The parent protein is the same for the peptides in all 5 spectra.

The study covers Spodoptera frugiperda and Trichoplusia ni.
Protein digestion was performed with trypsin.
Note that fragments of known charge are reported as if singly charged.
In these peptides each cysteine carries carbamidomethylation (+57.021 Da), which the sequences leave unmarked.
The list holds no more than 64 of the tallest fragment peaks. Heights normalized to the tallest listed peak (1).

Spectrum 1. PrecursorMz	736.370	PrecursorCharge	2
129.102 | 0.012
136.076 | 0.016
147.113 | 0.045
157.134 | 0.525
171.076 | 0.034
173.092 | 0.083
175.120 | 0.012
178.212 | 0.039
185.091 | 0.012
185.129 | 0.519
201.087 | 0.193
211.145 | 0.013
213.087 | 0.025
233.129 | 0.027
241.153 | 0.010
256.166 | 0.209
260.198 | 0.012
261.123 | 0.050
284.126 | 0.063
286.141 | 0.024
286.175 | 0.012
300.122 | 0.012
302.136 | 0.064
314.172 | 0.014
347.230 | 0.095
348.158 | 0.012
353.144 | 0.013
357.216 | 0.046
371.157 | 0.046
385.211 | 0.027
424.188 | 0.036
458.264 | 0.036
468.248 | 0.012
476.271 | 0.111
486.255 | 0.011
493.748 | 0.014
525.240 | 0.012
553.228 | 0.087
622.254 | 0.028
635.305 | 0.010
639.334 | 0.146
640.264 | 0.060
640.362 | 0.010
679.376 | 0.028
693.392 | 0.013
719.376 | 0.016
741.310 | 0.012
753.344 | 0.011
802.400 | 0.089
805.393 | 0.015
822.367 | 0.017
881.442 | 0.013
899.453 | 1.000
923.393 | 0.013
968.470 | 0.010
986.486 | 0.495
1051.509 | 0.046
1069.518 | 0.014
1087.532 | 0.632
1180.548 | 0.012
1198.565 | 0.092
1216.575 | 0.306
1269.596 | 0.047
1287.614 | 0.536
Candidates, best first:
* ALAETSPYYESLK (almost certain)
Assignments:
129.102,y_1-H2O
136.076,imm Y
147.113,y_1
157.134,a_2
173.092,AE-CO internal
185.091,SP internal
185.129,b_2
201.087,AE internal
233.129,PY-CO internal
256.166,b_3
260.198,y_2
261.123,PY internal
284.126,AET-H2O internal
286.141,TSP internal
302.136,AET internal
314.172,LAE internal
347.230,y_3
348.158,SPY internal
357.216,a_4
385.211,b_4
424.188,PYY internal
458.264,y_4-H2O
468.248,b_5-H2O
476.271,y_4
486.255,b_5
493.748,y_8^2
553.228,PYYE internal
635.305,y_11-H2O^2
639.334,y_5
640.264,PYYES internal
753.344,PYYESL internal
802.400,y_6
881.442,y_7-H2O
899.453,y_7
968.470,y_8-H2O
986.486,y_8
1069.518,y_9-H2O
1087.532,y_9
1198.565,y_10-H2O
1216.575,y_10
1269.596,y_11-H2O
1287.614,y_11

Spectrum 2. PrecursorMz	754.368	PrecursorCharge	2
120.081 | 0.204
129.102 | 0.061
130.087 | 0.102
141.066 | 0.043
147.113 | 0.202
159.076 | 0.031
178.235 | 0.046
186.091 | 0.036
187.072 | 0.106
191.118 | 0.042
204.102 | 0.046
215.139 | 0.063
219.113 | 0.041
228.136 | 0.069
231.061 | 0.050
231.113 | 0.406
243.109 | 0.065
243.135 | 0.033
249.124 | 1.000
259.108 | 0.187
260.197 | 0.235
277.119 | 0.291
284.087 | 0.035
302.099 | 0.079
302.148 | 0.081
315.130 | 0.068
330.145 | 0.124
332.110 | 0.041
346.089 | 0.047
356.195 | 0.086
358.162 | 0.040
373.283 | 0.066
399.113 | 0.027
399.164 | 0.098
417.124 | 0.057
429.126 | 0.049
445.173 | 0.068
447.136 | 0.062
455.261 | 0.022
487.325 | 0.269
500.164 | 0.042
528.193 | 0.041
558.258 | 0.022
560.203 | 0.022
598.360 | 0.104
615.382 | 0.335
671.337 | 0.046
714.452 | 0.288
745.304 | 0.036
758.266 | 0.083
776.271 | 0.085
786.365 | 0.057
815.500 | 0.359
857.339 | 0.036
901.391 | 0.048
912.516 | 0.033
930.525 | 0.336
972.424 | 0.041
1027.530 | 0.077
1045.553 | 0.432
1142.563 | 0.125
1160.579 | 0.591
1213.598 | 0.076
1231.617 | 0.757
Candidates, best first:
* EFADDDTVQNIIK (almost certain)
Assignments:
120.081,imm F
129.102,y_1-H2O
130.087,y_1-NH3
147.113,y_1
159.076,AD-CO internal
187.072,AD internal
191.118,FA-CO internal
219.113,FA internal
228.136,VQ internal
231.061,DD internal
243.109,QN internal
249.124,a_2
259.108,b_2-H2O
260.197,y_2
277.119,b_2
302.099,ADD internal
330.145,b_3-H2O
332.110,DDT internal
346.089,DDD internal
356.195,QNI internal
373.283,y_3
417.124,ADDD internal
445.173,b_4-H2O
447.136,DDDT internal
455.261,VQNI internal
487.325,y_4
560.203,b_5-H2O
598.360,y_5-NH3
615.382,y_5
714.452,y_6
776.271,b_7-H2O
815.500,y_7
912.516,y_8-H2O
930.525,y_8
1045.553,y_9
1142.563,y_10-H2O
1160.579,y_10
1213.598,y_11-H2O
1231.617,y_11

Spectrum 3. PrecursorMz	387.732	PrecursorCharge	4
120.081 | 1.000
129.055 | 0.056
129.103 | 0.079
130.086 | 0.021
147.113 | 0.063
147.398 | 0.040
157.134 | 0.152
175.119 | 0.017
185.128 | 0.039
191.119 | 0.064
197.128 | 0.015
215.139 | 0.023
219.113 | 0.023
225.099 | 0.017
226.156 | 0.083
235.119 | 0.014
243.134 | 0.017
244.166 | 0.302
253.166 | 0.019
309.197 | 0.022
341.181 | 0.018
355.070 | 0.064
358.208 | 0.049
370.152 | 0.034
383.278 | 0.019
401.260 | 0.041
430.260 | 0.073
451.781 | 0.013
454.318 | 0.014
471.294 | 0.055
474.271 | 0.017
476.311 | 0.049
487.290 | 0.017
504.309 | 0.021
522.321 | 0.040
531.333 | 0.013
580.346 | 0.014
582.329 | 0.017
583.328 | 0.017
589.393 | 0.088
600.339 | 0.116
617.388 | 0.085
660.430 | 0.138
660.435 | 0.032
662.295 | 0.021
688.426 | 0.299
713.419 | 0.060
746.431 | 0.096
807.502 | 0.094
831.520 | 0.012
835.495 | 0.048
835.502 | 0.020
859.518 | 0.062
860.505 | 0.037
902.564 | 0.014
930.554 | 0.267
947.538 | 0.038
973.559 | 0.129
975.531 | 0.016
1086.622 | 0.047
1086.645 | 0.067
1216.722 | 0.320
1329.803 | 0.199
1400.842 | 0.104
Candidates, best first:
* FALLRPHLEINPK (almost certain)
Assignments:
120.081,imm F
129.103,y_1-H2O
130.086,y_1-NH3
147.113,y_1
157.134,AL-CO internal
185.128,AL internal
191.119,a_2
215.139,LE-CO internal
219.113,b_2
226.156,y_2-H2O
235.119,PH internal
243.134,LE internal
244.166,y_2
341.181,y_3-NH3
358.208,y_3
383.278,LLR internal
454.318,ALLR internal
471.294,y_4
474.271,y_8^2
504.309,LRPH internal
582.329,y_5-H2O
600.339,y_5
713.419,y_6
807.502,a_7
835.495,b_7
947.538,y_8
1086.622,y_9-NH3
1216.722,y_10
1329.803,y_11
1400.842,y_12

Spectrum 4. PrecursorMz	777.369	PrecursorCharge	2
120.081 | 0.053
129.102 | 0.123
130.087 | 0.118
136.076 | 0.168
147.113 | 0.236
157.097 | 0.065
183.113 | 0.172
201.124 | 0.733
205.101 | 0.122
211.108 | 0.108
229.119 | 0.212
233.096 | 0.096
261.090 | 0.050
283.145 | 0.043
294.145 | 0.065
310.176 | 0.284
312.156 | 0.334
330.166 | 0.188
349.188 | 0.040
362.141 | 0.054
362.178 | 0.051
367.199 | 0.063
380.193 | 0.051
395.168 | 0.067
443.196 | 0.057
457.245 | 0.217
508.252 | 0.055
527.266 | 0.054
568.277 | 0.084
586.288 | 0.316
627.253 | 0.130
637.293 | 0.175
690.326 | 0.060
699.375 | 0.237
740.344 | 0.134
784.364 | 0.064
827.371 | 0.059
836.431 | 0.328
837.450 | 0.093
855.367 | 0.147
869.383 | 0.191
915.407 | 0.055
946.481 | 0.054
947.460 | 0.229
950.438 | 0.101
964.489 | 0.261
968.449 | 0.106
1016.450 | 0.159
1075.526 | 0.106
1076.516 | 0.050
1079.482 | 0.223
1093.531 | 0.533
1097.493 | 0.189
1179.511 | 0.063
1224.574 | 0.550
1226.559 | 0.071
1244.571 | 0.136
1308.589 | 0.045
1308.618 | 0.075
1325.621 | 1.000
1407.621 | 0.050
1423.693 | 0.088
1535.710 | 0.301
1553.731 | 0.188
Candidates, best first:
* EVTMEQHIEFYK (almost certain)
Assignments:
120.081,imm F
129.102,y_1-H2O
130.087,y_1-NH3
136.076,imm Y
147.113,y_1
201.124,a_2
205.101,TM-CO internal
211.108,b_2-H2O
229.119,b_2
233.096,TM internal
261.090,ME internal
310.176,y_2
312.156,b_3-H2O
330.166,b_3
362.141,TME internal
380.193,HIE internal
395.168,EQH internal
443.196,b_4-H2O
457.245,y_3
508.252,EQHI internal
568.277,y_4-H2O
586.288,y_4
699.375,y_5
827.371,a_7
836.431,y_6
855.367,b_7
946.481,y_7-H2O
947.460,y_7-NH3
950.438,b_8-H2O
964.489,y_7
968.449,b_8
1075.526,y_8-H2O
1076.516,y_8-NH3
1079.482,b_9-H2O
1093.531,y_8
1097.493,b_9
1224.574,y_9
1226.559,b_10-H2O
1244.571,b_10
1308.589,y_10-NH3
1325.621,y_10
1407.621,b_11
1553.731,precursor

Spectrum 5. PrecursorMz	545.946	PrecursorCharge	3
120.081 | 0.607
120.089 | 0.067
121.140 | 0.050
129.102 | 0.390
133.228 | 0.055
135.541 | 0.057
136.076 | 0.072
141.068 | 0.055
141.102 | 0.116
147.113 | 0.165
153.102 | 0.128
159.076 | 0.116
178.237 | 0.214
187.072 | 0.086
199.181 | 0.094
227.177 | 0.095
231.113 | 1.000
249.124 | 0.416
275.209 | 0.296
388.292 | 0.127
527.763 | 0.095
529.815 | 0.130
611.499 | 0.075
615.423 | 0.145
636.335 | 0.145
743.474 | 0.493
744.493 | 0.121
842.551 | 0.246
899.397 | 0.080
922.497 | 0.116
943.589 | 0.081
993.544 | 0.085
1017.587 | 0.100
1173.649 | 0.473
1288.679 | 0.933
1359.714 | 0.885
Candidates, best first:
* EFADDDTVQNIIKK (almost certain)
Assignments:
120.081,imm F
129.102,y_1-H2O
147.113,y_1
159.076,AD-CO internal
187.072,AD internal
199.181,II-CO internal
227.177,II internal
249.124,a_2
275.209,y_2
388.292,y_3
529.815,y_9^2
615.423,y_5
636.335,y_11-NH3^2
743.474,y_6
842.551,y_7
943.589,y_8
1173.649,y_10
1288.679,y_11
1359.714,y_12

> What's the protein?
Heat shock protein 75 kDa, mitochondrial (LOC113508241, A0A7E5X1F1, Trichoplusia ni).

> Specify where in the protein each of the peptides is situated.
EFADDDTVQNIIK (257-269), EFADDDTVQNIIKK (257-270), EVTMEQHIEFYK (299-310), ALAETSPYYESLK (500-512), FALLRPHLEINPK (626-638).

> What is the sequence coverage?
The sequence coverage is 52 of 695 residues, equal to 7%.